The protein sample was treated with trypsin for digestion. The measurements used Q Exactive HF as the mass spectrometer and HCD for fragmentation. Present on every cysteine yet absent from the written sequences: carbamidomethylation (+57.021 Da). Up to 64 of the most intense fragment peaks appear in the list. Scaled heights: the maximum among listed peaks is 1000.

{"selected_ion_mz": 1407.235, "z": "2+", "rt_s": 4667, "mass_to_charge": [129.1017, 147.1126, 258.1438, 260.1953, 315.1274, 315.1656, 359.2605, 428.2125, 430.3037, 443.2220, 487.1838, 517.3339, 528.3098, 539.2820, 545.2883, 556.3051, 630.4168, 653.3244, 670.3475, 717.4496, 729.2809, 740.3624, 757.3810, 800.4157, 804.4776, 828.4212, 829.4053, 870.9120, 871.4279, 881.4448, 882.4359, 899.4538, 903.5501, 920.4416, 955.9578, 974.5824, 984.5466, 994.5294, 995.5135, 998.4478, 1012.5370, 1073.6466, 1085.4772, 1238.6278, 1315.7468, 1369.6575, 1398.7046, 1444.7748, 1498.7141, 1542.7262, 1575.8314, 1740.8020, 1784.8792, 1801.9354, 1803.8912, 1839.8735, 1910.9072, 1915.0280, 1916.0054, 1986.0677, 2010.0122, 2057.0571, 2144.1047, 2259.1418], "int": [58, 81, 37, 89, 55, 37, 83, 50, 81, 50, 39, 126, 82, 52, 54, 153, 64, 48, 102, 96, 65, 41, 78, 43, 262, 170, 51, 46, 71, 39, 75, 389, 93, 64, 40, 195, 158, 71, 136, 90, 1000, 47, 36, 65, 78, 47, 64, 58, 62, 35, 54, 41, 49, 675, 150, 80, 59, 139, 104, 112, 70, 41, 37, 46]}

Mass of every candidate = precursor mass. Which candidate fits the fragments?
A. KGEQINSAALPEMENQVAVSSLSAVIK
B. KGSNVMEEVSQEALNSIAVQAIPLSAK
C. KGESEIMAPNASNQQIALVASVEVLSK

Answer: A (KGEQINSAALPEMENQVAVSSLSAVIK). Matches (b and y ions) = 37 for A, 1 for B and 3 for C.

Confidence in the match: 0.99
Fragment assignments: y1-H2O at 129.10; y1 at 147.11; int. AVS at 258.14; y2 at 260.20; int. GEQ at 315.13; b3 at 315.17; y3 at 359.26; int. GEQI at 428.21; y4 at 430.30; b4 at 443.22; int. PEME at 487.18; y5 at 517.33; a5 at 528.31; b5-NH3 at 539.28; b5 at 556.31; y6 at 630.42; b6-NH3 at 653.32; b6 at 670.35; y7 at 717.45; int. PEMENQ at 729.28; b7-NH3 at 740.36; b7 at 757.38; a8 at 800.42; y8 at 804.48; b8 at 828.42; b16 2+ at 870.91; b9-H2O at 881.44; b9-NH3 at 882.44; b9 at 899.45; y9 at 903.55; b17 2+ at 920.44; b18 2+ at 955.96; y10 at 974.58; a10 at 984.55; b10-H2O at 994.53; b10-NH3 at 995.51; b10 at 1012.54; y11 at 1073.65; b12 at 1238.63; y13 at 1315.75; b13 at 1369.66; precursor-NH3 2+ at 1398.70; y14 at 1444.77; b14 at 1498.71; y15 at 1575.83; b16 at 1740.80; y17-NH3 at 1784.88; y17 at 1801.94; b17 at 1839.87; b18 at 1910.91; y18 at 1915.03; y19 at 1986.07; b19 at 2010.01; y20 at 2057.06; y21 at 2144.10